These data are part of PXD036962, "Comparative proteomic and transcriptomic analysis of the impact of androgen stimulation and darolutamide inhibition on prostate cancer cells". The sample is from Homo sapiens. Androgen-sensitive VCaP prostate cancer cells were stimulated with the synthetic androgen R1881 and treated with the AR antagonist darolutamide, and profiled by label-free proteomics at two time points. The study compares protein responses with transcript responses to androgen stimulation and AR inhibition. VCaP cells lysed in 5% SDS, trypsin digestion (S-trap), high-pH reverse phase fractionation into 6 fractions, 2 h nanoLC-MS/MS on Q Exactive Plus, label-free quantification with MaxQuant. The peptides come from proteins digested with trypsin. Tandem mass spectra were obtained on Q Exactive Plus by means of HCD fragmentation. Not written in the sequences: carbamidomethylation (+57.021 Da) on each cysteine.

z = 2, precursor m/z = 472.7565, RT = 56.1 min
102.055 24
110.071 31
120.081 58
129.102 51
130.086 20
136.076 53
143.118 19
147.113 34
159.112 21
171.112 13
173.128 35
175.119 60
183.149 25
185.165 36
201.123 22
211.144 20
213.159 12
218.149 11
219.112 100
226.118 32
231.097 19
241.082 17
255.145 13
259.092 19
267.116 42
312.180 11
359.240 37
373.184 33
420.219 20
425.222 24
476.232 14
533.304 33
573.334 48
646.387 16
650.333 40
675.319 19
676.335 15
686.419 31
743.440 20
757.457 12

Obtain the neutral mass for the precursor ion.
Using (m/z − 1.00728) × 2, the mass is 943.498 Da.

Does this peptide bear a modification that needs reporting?
None to report.

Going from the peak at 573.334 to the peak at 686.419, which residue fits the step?
Here the gap is 113.085, a match for leucine or isoleucine (L/I) with its residue mass of 113.084.

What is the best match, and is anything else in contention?
EELVDALR (secure, 98%)

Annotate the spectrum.
102.055 a1 | 175.119 y1 | 231.097 a2 | 241.082 b2-18 | 259.092 b2 | 359.240 y3 | 573.334 y5 | 686.419 y6

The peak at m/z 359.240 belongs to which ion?
m/z 359.240 = y3; the last 3 residues (ALR), charge 1+.